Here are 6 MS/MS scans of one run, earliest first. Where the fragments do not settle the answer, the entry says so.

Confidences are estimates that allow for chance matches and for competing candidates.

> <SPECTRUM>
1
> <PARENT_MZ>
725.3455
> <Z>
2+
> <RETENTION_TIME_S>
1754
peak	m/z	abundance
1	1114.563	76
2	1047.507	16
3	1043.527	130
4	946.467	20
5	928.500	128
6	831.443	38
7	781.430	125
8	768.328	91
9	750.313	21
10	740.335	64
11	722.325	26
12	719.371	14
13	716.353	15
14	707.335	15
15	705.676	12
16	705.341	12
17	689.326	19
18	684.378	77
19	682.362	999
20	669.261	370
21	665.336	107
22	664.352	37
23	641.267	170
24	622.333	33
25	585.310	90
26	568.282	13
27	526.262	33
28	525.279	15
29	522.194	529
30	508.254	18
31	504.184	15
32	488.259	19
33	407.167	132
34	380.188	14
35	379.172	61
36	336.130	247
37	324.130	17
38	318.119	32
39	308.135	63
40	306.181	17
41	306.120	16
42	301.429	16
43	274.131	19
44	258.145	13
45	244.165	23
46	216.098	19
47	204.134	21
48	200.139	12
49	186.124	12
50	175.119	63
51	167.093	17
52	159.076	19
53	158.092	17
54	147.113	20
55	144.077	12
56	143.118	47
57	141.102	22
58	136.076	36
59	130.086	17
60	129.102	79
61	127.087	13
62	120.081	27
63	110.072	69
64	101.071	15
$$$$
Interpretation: EGTNTDFPQNAVR as its M+1 isotope
Estimated confidence: 60%
Close rivals: something else 40%
Observed mass: 1448.676 Da (M+1 peak)
Peak identities:
y1 175.119
y6 684.378
y7 831.443
y8 946.467
y9 1047.507
y1-NH3 158.092
a2 159.076
imm. Q 101.071
imm. F 120.081

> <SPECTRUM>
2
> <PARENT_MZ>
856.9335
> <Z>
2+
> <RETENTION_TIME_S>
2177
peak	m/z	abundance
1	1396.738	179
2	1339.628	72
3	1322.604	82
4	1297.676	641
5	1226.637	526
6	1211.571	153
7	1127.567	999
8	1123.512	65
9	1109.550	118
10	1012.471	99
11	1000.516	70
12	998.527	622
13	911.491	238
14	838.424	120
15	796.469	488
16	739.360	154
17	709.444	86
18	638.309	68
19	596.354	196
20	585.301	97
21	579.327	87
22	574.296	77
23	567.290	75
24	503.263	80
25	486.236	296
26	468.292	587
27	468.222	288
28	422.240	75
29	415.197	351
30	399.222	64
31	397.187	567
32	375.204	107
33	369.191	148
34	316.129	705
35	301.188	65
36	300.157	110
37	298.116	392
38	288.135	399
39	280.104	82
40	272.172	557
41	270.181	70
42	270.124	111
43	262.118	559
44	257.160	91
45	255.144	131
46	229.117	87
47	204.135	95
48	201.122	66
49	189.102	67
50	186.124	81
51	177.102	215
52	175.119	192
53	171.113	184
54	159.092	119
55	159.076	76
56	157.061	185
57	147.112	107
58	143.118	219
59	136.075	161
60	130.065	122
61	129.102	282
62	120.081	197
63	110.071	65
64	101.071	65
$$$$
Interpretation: EWVAVESDSIQPVPR as its M+1 isotope
Estimated confidence: 99%
Close rivals: -
Mods: none | Intensity explained: 71% | Observed mass: 1711.852 Da (M+1 peak) | Residues whose order the peaks leave open: E1-W2, S9-I10, P12-V13
Peak identities:
y1 175.119
y2 272.172
y4 468.292
y5 596.354
y7 796.469
y8 911.491
y9 998.527
y10 1127.567
y11 1226.637
y12 1297.676
y13 1396.738
b2 316.129
b3 415.197
b4 486.236
b5 585.301
y2-NH3 255.144
y5-NH3 579.327
y10-H2O 1109.550
b2-H2O 298.116
b3-H2O 397.187
b4-H2O 468.222
b5-H2O 567.290
a2 288.135
VA-CO internal 143.118
VA internal 171.113
SI internal 201.122
VE internal 229.117
VAV internal 270.181
AVE internal 300.157
VAVE internal 399.222
QPVP internal 422.240
imm. Q 101.071
imm. W 159.092

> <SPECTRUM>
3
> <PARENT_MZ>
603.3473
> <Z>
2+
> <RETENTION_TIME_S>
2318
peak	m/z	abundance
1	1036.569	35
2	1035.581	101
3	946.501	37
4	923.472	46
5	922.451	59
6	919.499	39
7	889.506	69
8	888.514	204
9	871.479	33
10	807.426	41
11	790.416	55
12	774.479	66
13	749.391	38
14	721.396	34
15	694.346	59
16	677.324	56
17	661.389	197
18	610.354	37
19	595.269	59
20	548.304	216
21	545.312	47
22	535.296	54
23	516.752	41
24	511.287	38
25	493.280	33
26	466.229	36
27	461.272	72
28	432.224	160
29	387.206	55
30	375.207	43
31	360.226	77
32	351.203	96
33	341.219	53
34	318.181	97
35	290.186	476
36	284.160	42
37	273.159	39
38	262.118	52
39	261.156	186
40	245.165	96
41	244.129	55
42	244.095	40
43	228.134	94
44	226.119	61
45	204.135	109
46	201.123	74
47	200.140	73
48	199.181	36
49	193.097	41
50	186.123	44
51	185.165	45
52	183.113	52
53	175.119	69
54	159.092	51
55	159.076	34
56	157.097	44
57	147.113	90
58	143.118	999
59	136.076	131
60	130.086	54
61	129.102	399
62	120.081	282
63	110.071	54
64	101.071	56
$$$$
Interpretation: (+57.02)-LFNIISTVNK
Estimated confidence: 85%
Close rivals: something else 15%
Mods: carbamidomethylation on the N-terminus | Intensity explained: 67% | Observed mass: 1204.680 Da | Residues whose order the peaks leave open: none
Peak identities:
y1 147.113
y2 261.156
y3 360.226
y4 461.272
y5 548.304
y6 661.389
y7 774.479
y8 888.514
y9 1035.581
b2 318.181
b3 432.224
b4 545.312
y1-H2O 129.102
y1-NH3 130.086
y2-NH3 244.129
a1 143.118
a2 290.186
IS-H2O internal 183.113
NI-CO internal 200.140
IS internal 201.123
NI internal 228.134
FN internal 262.118
NII internal 341.219
imm. F 120.081

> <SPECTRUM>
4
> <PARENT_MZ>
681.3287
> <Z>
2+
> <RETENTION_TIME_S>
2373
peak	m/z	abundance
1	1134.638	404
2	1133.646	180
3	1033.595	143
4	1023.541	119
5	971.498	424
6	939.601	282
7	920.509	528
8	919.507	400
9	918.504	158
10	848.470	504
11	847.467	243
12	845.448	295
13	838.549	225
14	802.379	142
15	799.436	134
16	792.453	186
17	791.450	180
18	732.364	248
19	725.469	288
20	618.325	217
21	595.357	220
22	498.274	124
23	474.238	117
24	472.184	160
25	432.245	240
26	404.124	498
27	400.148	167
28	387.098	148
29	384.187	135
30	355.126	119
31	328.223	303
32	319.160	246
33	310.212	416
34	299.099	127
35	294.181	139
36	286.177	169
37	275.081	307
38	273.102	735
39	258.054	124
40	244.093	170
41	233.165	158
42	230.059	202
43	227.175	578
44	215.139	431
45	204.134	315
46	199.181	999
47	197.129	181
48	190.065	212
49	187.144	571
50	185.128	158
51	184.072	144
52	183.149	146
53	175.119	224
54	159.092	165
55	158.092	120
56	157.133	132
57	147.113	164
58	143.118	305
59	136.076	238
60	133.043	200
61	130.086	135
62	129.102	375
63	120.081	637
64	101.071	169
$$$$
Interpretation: C(+57.02)NEIINWLD(+57.02)K
Estimated confidence: 75%
Close rivals: something else 25%
Observed mass: 1360.643 Da
Peak identities:
y1 147.113
y2 319.160
y3 432.245
y4 618.325
y5 732.364
y6 845.448
b2 275.081
b3 404.124
y1-H2O 129.102
y1-NH3 130.086
b2-NH3 258.054
b3-NH3 387.098
a1 133.043
imm. W 159.092

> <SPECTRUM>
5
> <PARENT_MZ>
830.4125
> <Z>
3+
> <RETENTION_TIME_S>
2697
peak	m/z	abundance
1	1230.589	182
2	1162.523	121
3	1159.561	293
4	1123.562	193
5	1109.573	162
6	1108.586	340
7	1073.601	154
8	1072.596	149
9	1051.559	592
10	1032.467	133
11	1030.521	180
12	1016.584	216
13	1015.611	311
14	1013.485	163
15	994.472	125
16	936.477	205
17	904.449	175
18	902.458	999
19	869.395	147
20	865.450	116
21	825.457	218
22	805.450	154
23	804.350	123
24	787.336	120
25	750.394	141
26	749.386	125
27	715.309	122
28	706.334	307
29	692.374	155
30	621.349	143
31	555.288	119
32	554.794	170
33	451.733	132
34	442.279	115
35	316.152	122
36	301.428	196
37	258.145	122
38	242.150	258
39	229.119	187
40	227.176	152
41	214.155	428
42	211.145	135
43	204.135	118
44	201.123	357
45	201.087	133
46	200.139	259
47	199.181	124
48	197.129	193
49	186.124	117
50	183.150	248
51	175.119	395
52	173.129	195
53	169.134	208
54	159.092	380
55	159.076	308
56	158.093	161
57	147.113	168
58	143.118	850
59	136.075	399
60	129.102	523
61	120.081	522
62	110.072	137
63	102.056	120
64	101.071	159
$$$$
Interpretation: EVNENFAIDLIAEQPVSEVESR as its M+1 isotope
Estimated confidence: 90%
Close rivals: -
Mods: none | Intensity explained: 32% | Observed mass: 2488.216 Da (M+1 peak) | Residues whose order the peaks leave open: E1-V2, N3-A7, I8-D9, P15-V16, S17-S21
Peak identities:
y1 175.119
y6 706.334
y8 902.458
y8(2+) 451.733
y9 1030.521
y10 1159.561
y11 1230.589
b2 229.119
b7 804.350
b9 1032.467
y1-NH3 158.093
y9-NH3 1013.485
b6-H2O 715.309
b7-NH3 787.336
a1 102.056
a2 201.123
VSE internal 316.152
imm. Q 101.071
imm. F 120.081

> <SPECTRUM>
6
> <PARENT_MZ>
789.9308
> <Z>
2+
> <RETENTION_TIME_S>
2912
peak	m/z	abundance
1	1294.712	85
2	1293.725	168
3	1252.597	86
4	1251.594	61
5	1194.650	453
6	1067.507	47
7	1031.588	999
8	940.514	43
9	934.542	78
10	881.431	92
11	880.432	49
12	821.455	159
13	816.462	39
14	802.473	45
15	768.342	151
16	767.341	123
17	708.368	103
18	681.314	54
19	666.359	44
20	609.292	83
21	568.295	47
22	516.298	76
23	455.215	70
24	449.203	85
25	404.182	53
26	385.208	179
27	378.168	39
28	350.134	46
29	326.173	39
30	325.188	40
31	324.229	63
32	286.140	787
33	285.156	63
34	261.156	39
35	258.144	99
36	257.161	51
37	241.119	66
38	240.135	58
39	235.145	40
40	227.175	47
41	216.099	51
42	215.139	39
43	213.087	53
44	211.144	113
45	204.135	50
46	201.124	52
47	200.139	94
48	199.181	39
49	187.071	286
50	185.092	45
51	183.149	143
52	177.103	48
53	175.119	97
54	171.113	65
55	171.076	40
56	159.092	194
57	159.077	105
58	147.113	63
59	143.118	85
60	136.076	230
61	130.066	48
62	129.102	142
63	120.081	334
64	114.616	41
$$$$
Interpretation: DAVVYPILVE(+57.02)FTR
Estimated confidence: 70%
Close rivals: something else 30%
Observed mass: 1577.847 Da
Peak identities:
y1 175.119
y5 708.368
y6 821.455
y7 934.542
y8 1031.588
y8(2+) 516.298
y9 1194.650
y10 1293.725
b2 187.071
b3 286.140
b4 385.208
a2 159.077
a3 258.144
AV-CO internal 143.118
AV internal 171.113
PI-CO internal 183.149
IL-CO internal 199.181
PI internal 211.144
IL internal 227.175
PIL internal 324.229
imm. F 120.081
imm. Y 136.076

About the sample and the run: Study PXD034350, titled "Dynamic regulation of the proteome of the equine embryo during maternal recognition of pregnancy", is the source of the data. Sampled organism(s): Equus caballus. The study examines how the proteome and transcriptome of the equine embryo change during maternal recognition of pregnancy. Embryos were collected by uterine flushing from mares on days 10 to 13 after ovulation, and proteins were compared mainly between small (≤5 mm) and large (≥7 mm) embryos. Recorded for this sample: material: embryo (conceptus). Peptides were produced with trypsin as the protease. Mass spectrometer: Q Exactive HF. Fragmentation method: HCD.